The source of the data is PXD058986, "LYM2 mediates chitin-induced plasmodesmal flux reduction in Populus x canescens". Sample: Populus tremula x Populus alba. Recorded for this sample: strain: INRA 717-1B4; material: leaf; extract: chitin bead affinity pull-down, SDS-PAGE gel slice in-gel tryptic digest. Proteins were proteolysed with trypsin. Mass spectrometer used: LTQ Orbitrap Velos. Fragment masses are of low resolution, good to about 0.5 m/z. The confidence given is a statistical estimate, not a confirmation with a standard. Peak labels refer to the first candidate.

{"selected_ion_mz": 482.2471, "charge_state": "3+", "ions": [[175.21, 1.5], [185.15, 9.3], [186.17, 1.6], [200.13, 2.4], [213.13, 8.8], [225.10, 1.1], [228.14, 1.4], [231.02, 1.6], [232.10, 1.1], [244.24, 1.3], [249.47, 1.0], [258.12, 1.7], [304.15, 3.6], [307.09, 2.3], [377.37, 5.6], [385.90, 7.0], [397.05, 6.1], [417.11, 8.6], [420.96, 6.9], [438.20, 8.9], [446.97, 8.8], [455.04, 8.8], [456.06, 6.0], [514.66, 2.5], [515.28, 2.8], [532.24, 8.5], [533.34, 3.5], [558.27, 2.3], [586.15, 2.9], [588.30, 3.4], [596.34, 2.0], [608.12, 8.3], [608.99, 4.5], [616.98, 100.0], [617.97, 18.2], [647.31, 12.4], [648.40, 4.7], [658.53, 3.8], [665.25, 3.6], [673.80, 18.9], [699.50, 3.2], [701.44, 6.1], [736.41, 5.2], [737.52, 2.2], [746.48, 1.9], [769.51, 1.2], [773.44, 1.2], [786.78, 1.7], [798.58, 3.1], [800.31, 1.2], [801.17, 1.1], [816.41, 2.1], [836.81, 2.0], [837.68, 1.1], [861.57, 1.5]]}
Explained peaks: a2+ = 185.15, b2+ = 213.13, y2+ = 304.15, y3+ = 417.11, b4-NH3+ = 438.20, b9++ = 514.66, y4+ = 532.24, y4+ isotope = 533.34, y10++ = 616.98, y5+ = 647.31, y5+ isotope = 648.40, y11++ = 673.80
Leading candidate: VINKEDVDDIER
Conf.: firm
Calculated mass: 1443.7205 Da
Precursor mass error: -0.7 ppm
Matched intensity: 55%
Bond coverage: 6 of 11
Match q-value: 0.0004
From protein: Uncharacterized protein (D5086_012090, A0ACC4C1Q6)
Protein positions: 247-258
Neutral mass: 1443.719 Da